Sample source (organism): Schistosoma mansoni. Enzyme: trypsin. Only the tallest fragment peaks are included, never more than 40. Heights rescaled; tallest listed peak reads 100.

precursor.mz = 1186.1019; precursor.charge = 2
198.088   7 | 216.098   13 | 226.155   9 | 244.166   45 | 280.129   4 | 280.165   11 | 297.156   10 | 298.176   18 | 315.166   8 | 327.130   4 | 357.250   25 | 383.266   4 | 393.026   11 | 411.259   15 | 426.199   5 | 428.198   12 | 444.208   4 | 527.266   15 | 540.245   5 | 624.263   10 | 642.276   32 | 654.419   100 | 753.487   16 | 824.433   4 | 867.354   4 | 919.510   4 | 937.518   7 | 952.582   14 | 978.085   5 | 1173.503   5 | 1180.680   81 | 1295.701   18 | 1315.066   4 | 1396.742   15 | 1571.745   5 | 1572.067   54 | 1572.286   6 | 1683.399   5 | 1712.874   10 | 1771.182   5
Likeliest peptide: QSVENTSTQTDPMAQVPTVLPK
Assignment confidence: 90%
Close rivals: none
Modified residues: none | Formula: C100H167N27O37S | Share of listed intensity explained: 78% | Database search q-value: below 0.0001 | Precursor neutral mass: 2370.189 Da
Fragment ions:
198.088 → b2-H2O
216.098 → b2
226.155 → y2-H2O
244.166 → y2
280.165 → int. VPT-H2O
297.156 → b3-H2O
298.176 → int. VPT
315.166 → b3
357.250 → y3
411.259 → int. PTVL
426.199 → b4-H2O
428.198 → int. PMAQ
444.208 → b4
527.266 → int. PMAQV
540.245 → b5-H2O
642.276 → b6-NH3
654.419 → y6
753.487 → y7
952.582 → y9
1173.503 → b11-H2O
1180.680 → y11
1295.701 → y12
1396.742 → y13
1712.874 → y16